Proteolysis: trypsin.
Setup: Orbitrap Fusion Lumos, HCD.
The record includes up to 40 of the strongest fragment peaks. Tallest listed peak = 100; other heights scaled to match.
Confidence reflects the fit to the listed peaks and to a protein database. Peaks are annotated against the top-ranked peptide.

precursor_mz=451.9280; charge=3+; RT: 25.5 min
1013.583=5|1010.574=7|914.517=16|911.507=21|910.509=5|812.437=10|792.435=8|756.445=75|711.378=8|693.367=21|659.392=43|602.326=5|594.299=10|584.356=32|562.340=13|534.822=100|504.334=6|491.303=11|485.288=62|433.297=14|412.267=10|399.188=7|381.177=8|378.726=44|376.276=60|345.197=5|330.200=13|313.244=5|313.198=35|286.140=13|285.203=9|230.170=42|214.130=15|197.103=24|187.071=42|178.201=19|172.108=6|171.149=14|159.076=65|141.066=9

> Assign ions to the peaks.
a2+ 159.076, b2+ 187.071, internal-GR 214.130, tag ion 230.170, b3+ 286.140, internal-VGR 313.198, y4++ 330.200, y1+ 376.276, y5++ 378.726, internal-PPAD 381.177, internal-VVGR 412.267, y7++ 485.288, y2+ 491.303, y8++ 534.822, y3+ 562.340, y9++ 584.356, y4+ 659.392, y5+ 756.445, b8+ 792.435

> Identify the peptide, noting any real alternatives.
1) DAVVGRPPADK[TMT6plex] [confident]

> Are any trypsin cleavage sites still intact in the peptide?
It has none.